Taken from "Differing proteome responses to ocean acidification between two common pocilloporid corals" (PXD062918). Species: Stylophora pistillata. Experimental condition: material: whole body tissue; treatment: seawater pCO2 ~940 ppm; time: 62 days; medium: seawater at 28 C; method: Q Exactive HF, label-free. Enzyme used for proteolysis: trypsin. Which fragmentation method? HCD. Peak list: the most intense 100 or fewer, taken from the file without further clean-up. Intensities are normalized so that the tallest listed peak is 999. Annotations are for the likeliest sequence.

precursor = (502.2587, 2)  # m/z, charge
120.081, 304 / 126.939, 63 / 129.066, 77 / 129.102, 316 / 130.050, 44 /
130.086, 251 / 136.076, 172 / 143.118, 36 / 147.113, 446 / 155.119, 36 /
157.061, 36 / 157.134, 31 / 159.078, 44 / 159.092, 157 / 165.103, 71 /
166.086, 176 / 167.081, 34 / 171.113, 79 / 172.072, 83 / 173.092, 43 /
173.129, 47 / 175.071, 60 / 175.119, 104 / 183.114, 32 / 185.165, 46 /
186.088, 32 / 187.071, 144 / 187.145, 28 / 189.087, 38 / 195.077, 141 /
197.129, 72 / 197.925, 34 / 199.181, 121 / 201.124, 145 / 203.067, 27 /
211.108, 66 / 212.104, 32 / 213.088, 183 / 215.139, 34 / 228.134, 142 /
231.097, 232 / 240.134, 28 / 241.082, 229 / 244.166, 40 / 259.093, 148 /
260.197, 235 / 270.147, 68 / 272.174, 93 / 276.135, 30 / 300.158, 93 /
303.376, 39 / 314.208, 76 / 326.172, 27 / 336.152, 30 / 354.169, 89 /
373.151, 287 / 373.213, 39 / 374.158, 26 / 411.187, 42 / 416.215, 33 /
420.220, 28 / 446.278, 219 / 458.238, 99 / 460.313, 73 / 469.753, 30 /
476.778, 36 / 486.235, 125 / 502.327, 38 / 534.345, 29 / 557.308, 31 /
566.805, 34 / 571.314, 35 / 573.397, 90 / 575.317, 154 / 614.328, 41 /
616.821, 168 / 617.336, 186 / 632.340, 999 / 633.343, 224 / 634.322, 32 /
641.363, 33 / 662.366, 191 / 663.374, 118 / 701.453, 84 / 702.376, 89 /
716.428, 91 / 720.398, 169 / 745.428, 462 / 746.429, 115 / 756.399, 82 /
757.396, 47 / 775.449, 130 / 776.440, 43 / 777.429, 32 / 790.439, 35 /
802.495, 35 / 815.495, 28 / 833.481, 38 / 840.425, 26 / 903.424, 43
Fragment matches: y1 +K = 147.113, y2 +I = 260.197, y3 +W = 446.278, y4 +E = 575.317, y5 +G = 632.340, y6 +L = 745.428, y6++ = 373.213, b2 +EE = 259.093, y1-H2O = 129.102, y1-NH3 = 130.086, y4-H2O = 557.308, y5-H2O = 614.328, b2-H2O = 241.082, b3-H2O = 354.169, b4-H2O = 411.187, a2 = 231.097, int(ELG) = 300.158, int(GEW) = 373.151, int(LGEW) = 486.235, Imm-W = 159.092, int(GEW) M+1 = 374.158, y5 M+1 = 633.343, y6 M+1 = 746.429
Potential peptides:
- EELGEWIK [0.99]
Matched intensity: 47%
Backbone bonds with an ion: 6 of 7
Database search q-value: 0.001
Protein: Reticulocalbin-3 (Calu, A0A2B4SRQ0)
Residues: 91-98
Neutral mass: 1002.503 Da
Stretches of unproven order: none